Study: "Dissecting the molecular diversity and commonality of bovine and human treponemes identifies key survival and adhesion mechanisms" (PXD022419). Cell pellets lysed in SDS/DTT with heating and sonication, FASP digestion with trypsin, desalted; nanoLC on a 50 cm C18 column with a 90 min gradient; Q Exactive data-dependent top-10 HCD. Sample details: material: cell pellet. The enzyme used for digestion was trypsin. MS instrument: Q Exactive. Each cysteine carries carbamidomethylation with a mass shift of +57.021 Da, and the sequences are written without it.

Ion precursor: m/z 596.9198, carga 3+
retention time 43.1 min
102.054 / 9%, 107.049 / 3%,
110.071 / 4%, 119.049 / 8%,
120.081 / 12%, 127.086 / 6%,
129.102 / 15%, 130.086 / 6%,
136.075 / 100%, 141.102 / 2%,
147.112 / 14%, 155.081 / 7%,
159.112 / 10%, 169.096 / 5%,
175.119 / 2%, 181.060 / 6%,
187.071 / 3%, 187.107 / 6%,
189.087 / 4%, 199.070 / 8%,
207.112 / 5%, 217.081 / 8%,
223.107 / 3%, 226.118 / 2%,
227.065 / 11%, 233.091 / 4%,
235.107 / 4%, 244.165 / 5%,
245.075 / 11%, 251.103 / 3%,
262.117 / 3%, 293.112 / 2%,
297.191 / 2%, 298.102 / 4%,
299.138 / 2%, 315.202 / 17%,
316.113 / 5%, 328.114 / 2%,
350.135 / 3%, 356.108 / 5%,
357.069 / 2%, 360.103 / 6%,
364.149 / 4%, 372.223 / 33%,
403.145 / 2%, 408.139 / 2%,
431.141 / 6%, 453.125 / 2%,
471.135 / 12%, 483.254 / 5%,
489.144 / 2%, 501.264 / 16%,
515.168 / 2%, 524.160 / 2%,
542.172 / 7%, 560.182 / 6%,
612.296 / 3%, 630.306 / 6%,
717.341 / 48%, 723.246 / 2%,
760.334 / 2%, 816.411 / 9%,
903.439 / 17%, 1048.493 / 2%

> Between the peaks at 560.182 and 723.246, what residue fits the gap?
The match is tyrosine (Y): gap 163.064, residue mass 163.063.

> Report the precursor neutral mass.
From (m/z − 1.00728) × 3 we get 1787.738 Da.

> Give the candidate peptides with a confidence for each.
EDEDAYYSVSEEGPAK
Assignment confidence: almost certain, 99%

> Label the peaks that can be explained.
  102.054 a1
  127.086 internal-GP-CO
  129.102 y1-H2O
  130.086 y1-NH3
  136.075 imm Y
  141.102 internal-PA-CO
  147.112 y1
  155.081 internal-GP
  159.112 internal-SV-CO
  169.096 internal-PA
  187.071 internal-DA
  187.107 internal-SV
  207.112 internal-AY-CO
  217.081 a2
  223.107 internal-YS-CO
  226.118 internal-GPA
  227.065 b2-H2O
  233.091 internal-YS-H2O
  235.107 internal-AY
  245.075 b2
  251.103 internal-YS
  297.191 y3-H2O
  298.102 internal-EDA-H2O
  315.202 y3
  316.113 internal-EDA
  350.135 internal-DAY
  356.108 b3-H2O
  360.103 internal-DED
  372.223 y4
  403.145 internal-SEEG
  431.141 internal-DEDA
  471.135 b4-H2O
  483.254 y5-H2O
  489.144 b4
  501.264 y5
  542.172 b5-H2O
  560.182 b5
  612.296 y6-H2O
  630.306 y6
  717.341 y7
  723.246 b6
  816.411 y8
  903.439 y9
  1048.493 y10-H2O

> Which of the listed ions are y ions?
y1, y3, y4, y5, y6, y7, y8 and y9.